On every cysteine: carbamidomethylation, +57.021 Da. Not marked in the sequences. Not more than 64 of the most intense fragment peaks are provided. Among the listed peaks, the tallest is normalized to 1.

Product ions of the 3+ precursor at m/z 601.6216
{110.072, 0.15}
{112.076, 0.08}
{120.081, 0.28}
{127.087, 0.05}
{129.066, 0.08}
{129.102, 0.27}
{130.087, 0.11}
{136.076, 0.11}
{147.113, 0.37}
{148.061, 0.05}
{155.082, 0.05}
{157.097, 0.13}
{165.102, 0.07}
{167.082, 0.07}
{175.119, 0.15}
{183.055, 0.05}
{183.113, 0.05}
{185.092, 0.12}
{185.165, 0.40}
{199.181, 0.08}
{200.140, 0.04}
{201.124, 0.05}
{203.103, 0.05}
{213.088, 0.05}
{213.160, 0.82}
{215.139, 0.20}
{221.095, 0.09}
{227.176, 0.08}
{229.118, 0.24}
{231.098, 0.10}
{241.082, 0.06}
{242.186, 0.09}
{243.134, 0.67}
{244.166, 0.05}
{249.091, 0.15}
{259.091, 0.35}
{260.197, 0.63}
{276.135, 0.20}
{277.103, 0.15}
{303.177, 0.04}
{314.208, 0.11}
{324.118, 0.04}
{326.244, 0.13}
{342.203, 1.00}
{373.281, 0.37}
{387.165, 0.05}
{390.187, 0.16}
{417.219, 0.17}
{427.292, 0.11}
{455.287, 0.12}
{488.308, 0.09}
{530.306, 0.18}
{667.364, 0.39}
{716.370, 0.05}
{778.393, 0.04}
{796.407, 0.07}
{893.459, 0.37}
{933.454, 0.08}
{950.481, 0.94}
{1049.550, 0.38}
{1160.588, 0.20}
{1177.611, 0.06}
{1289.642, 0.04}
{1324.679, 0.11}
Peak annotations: {"175.119": "y1 +R", "303.177": "y2 +Q", "417.219": "y3 +N", "530.306": "y4 +L", "667.364": "y5 +H", "796.407": "y6 +E", "893.459": "y7 +P", "950.481": "y8 +G", "1049.550": "y9 +V", "1177.611": "y10 +Q", "1324.679": "y11 +F", "249.091": "b2 +M[+15.9949]T", "778.393": "y6-H2O", "933.454": "y8-NH3", "1160.588": "y10-NH3", "185.092": "b2-CH4SO", "221.095": "a2", "110.072": "H immonium", "120.081": "F immonium"}
Candidates, best first:
1. M[+15.9949]TTEFQVGPEHLNQR (99%)
Formula: C76H119N23O26S | Calculated monoisotopic mass: 1801.8417 Da | Mass error: +0.7 ppm | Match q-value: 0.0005 | Protein: Acyl-coenzyme A thioesterase 13 (LOC118266719, A0A2H1WC70) | Protein positions: 39-53 | Order not fixed by the main ion series: M1-T2, T3-E4

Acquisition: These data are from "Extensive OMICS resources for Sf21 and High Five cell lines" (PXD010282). The study's record names Spodoptera frugiperda and Trichoplusia ni. Experimental condition: strain: Sf21; material: cells; extract: tryptic peptides, high pH reversed-phase prefractionated; method: MaxQuant Andromeda peak list, HCD FTMS. Digestion was done with trypsin. These are deconvoluted peaks, so an ion of higher charge, the precursor included, can appear at its 1+ m/z.